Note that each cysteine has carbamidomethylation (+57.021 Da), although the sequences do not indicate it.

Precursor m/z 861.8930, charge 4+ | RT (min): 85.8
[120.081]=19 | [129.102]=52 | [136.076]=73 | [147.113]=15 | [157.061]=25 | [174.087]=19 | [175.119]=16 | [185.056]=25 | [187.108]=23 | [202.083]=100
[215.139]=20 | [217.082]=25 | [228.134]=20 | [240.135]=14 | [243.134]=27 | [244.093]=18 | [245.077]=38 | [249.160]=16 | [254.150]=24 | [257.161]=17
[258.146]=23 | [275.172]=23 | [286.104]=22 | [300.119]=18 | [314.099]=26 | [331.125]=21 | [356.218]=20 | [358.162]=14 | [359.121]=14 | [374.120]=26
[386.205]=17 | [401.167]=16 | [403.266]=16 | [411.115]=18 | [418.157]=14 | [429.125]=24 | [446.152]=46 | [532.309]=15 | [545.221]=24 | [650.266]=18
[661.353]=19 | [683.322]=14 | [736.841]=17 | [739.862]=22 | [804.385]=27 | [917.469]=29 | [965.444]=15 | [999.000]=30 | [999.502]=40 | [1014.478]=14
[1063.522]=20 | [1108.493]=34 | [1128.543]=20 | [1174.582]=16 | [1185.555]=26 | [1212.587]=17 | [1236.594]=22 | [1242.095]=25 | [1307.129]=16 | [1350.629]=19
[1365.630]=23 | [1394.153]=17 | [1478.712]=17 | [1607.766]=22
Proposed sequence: SNEDVNSSELDEEYLIELEKNMSDEEKQK (confidence 99%)
Bond coverage: 19 of 28; Source protein: Tetratricopeptide repeat protein 1 (TTC1, Q99614); Protein's organism: Homo sapiens; Neutral mass: 3443.543 Da
Fragment annotation:
y1: 147.113
y2: 275.172
y3: 403.266
y4: 532.309
y5: 661.353
y9: 1108.493
y10: 1236.594
y11: 1365.630
y11^2+: 683.322
y12: 1478.712
y12^2+: 739.862
y13: 1607.766
y13^2+: 804.385
y15^2+: 917.469
y16^2+: 999.000
y17^2+: 1063.522
y19^2+: 1185.555
y20^2+: 1242.095
b2: 202.083
b3: 331.125
b4: 446.152
b5: 545.221
y1-H2O: 129.102
y2-H2O: 257.161
y2-NH3: 258.146
b2-NH3: 185.056
b3-NH3: 314.099
b4-NH3: 429.125
a2: 174.087
a4: 418.157
internal-EL-CO: 215.139
internal-SE: 217.082
internal-EL: 243.134
internal-NE: 244.093
internal-ED: 245.077
internal-LIE: 356.218
internal-ELD: 358.162
internal-NED: 359.121
internal-DEE: 374.120
internal-EKQ: 386.205
Y immonium: 136.076
y16^2+ isotope: 999.502

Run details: The sample was obtained from Homo sapiens. Experimental condition: clinical group: histologically normal; time: fetal; material: liver; extract: basic reversed-phase peptide fractionation; method: basic reversed-phase fractionation, LTQ Orbitrap Elite; fraction: 08. The digest was prepared with trypsin. Frag. method: HCD.